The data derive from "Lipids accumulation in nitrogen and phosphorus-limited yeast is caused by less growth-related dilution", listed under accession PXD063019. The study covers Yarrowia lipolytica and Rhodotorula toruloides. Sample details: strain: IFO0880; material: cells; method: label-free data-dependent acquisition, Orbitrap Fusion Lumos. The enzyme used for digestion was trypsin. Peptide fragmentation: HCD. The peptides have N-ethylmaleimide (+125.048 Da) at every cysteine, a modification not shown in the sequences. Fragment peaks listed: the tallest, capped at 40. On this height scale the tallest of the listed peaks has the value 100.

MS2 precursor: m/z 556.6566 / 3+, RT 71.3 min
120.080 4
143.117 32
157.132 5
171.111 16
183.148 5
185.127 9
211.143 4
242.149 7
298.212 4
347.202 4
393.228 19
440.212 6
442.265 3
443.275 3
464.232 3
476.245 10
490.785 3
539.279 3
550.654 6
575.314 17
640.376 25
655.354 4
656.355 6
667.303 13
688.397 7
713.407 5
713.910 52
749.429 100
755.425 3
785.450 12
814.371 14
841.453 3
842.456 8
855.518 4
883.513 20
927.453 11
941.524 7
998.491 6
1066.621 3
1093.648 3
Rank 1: GLAFGRPLAPLVEATR
Assignment confidence: 99%
Molecular formula: C76H126N22O20; Monoisotopic mass: 1666.9519 Da; Bond coverage: 9 of 15; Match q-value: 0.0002; From protein: Rho-GAP domain-containing protein (FGENESH: predicted gene_11.86, A0A0K3CJ88); Protein positions: 166-181; Species: Rhodotorula toruloides
Fragment annotation:
* 347.202 = y3
* 476.245 = y4
* 575.314 = y5
* 688.397 = y6
* 785.450 = y7
* 393.228 = y7²⁺
* 1066.621 = y10
* 640.376 = y12²⁺
* 713.910 = y13²⁺
* 749.429 = y14²⁺
* 171.111 = b2
* 242.149 = b3
* 883.513 = b9
* 442.265 = b9²⁺
* 490.785 = b10²⁺
* 1093.648 = b11
* 143.117 = a2
* 855.518 = a9
* 550.654 = parent-H2O³⁺
* 183.148 = int. PL-CO
* 211.143 = int. PL
* 120.080 = imm(F)
Probably mixed in: IALFGSFGDGK/2 at m/z 556.29, with b2 185.127, b3 298.212, y7 667.303, y8 814.371, y9 927.453, y10 998.491